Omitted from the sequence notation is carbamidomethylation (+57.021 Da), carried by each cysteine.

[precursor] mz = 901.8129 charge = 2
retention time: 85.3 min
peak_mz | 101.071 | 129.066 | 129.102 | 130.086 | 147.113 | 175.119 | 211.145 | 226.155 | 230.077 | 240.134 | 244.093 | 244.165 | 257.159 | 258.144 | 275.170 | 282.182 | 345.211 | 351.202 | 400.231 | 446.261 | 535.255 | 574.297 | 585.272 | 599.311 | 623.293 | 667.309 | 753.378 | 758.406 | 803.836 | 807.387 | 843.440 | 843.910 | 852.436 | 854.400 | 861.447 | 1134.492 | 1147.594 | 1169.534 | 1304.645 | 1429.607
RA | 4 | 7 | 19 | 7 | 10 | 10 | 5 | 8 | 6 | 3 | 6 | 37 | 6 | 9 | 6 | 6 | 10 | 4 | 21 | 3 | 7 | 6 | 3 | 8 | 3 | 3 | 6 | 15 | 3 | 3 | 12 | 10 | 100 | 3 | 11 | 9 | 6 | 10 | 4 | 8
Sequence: GADNDGS[+79.9663]GS[+79.9663]ESGYTTPK [80%] or none of these [20%]
Measured neutral mass: 1801.611 Da
Fragment matches:
y1: 147.113
y2: 244.165
y3: 345.211
y4: 446.261
y7: 753.378
b2: 129.066
b3: 244.093
y1-H2O: 129.102
y1-NH3: 130.086
y2-H2O: 226.155
a2: 101.071

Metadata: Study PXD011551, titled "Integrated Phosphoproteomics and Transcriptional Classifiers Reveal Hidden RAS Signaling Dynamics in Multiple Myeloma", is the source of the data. The sample originates from Homo sapiens. Recorded for this sample: health: multiple myeloma; strain: AMO-1; extract: phosphopeptide enrichment (Fe3+-IMAC). The proteins underwent trypsin digestion. Instrument and fragmentation method: Q Exactive Plus, HCD.